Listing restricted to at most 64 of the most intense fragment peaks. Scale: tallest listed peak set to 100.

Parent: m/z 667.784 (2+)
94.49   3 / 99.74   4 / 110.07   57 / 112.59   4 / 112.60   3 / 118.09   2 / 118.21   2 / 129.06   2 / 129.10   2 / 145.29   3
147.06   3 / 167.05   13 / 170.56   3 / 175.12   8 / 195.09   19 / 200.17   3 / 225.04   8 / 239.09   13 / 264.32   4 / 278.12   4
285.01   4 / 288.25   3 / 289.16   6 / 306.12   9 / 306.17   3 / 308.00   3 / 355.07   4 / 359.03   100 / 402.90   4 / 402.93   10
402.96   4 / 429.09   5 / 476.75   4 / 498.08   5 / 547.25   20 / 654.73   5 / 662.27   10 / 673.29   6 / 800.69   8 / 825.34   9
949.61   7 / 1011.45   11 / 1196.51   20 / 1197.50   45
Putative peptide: HGESVYN(deam)EENR - confident
Mods: deamidation on N7; Explained intensity: 43%; Cleavages seen: 8 of 10; Protein match: 2,3-bisphosphoglycerate-dependent phosphoglycerate mutase (Smp_096760, G4VJD5); Residues the ladder does not order: S4-V5
Ion assignments:
110.07: imm. H
1197.50: y10
547.25: y4
195.09: b2
1011.45: y8
662.27: y5
306.12: b3-H2O
825.34: y6
175.12: y1
673.29: b6
289.16: y2

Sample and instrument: This sample is of Schistosoma mansoni origin. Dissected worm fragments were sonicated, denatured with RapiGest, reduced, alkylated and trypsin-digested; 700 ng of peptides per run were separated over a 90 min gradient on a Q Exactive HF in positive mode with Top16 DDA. Recorded for this sample: material: esophageal fragment of adult worm; time: adult, 45 days after mouse infection. Proteins were proteolysed with trypsin. The instrument used was Q Exactive HF.